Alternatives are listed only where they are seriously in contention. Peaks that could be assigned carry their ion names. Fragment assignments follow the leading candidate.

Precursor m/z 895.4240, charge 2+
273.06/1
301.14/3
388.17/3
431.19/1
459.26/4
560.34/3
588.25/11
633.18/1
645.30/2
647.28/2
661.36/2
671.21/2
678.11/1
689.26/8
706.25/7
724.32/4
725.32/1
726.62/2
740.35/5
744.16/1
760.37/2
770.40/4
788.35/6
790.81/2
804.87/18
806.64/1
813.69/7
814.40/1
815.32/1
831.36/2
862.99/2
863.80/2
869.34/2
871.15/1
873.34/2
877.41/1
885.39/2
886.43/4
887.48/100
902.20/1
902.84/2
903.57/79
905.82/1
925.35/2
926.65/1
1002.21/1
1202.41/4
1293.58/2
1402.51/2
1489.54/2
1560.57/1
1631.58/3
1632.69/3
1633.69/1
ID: no peptide assigned
Neutral mass: 1788.833 Da

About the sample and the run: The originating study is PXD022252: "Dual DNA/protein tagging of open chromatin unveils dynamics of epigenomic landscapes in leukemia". Sample: Homo sapiens. Sample conditions: material: nuclear lysate; extract: streptavidin enrichment of biotin-tagged chromatin proteins. Proteins were cut into peptides with trypsin. Spectra were recorded on LTQ Orbitrap using CID fragmentation. Fragment masses are of low resolution, good to about 0.5 m/z.